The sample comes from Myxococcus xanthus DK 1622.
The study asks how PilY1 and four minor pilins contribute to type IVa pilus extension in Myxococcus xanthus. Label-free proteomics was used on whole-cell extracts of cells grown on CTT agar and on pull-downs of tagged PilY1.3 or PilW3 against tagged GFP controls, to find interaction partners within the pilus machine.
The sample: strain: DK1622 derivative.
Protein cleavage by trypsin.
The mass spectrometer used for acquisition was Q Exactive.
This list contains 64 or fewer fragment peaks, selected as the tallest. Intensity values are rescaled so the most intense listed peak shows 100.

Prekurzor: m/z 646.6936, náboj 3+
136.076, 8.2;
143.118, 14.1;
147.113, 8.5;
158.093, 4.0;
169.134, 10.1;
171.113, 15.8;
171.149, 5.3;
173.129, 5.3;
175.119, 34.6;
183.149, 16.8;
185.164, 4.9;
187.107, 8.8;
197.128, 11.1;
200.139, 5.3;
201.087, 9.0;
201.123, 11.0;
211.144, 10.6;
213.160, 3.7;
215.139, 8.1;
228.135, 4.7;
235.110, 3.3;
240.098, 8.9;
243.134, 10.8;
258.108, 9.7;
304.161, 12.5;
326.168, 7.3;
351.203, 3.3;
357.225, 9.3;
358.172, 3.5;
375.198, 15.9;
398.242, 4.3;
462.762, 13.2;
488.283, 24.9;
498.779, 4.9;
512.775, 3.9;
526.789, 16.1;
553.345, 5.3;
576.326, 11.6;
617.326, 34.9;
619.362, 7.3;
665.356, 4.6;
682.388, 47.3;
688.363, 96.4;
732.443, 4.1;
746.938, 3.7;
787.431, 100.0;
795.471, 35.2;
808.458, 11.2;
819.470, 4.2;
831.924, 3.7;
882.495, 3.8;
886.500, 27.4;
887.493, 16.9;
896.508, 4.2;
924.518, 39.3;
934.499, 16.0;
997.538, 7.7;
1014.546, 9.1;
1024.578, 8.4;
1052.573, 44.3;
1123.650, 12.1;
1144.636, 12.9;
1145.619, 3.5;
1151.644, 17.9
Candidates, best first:
  SLRPVELEQVVAELAER, firm
Precursor error: +0.4 ppm
Matched intensity: 80%
Bonds covered: 14 of 16
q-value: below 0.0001
Source protein: Fibronectin-binding protein (MXAN_6301, Q1CYU7)
Position in protein: 2-18
Precursor neutral mass: 1937.059 Da
Order not shown by the fragments: S1-L2, P4-V5
Marked peaks:
ion	m/z
int. VA-CO	143.118
y1-NH3	158.093
int. PV-CO	169.134
int. VA	171.113
a2	173.129
y1	175.119
int. PV	197.128
int. QV-CO	200.139
int. AE	201.087
b2	201.123
int. EL-CO	215.139
int. QV	228.135
int. EQ-H2O	240.098
int. EL	243.134
int. EQ	258.108
y2	304.161
b3	357.225
y3-NH3	358.172
y3	375.198
b7(2+)	398.242
b8(2+)	462.762
y4	488.283
y9-H2O(2+)	498.779
b9(2+)	526.789
b5	553.345
b10(2+)	576.326
y5	617.326
b6-NH3	665.356
b6	682.388
y6	688.363
y7	787.431
b7	795.471
y8	886.500
b8	924.518
y9-NH3	997.538
a9	1024.578
b9	1052.573
a10	1123.650
b10	1151.644